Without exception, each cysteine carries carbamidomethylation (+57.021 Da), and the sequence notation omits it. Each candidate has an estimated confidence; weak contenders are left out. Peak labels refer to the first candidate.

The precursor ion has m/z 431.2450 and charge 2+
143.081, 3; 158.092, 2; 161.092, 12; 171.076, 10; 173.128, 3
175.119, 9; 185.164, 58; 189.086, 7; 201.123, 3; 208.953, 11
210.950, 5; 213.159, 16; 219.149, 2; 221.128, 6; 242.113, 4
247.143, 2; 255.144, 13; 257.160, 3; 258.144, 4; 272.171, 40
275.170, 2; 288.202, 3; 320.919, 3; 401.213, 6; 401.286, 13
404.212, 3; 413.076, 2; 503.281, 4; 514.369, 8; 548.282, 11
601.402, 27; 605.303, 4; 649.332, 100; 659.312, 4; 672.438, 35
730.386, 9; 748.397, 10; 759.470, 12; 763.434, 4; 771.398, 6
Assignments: 175.12: y1 +R; 272.17: y2 +P; 401.21: y3 +E; 548.28: y4 +F; 649.33: y5 +T; 748.40: y6 +V; 213.16: b2 +LV; 158.09: y1-17; 255.14: y2-17; 730.39: y6-18; 185.16: a2; 173.13: internal VT-28; 201.12: internal VT
Matches:
1) LVTFEPR (prob. 99%)
Mods: none | Molecular formula: C40H64N10O11 | Calculated mass: 860.4756 Da | Precursor error: -0.2 ppm | Matched intensity: 58% | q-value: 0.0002 | From protein: DNA-binding protein SMUBP-2 (Ighmbp2, P40694) | Protein positions: 64-70 | Precursor neutral mass: 860.475 Da

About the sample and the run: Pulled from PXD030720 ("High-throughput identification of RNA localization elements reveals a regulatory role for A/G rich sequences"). Species sampled: Mus musculus. The sample: material: RNA pull-down eluate from differentiated neuronal cell lysate; extract: desthiobiotinylated RNA affinity purification. Cleaved with trypsin. Spectra from Q Exactive HF. Fragments with a clear isotope pattern were recalculated as singly charged ions.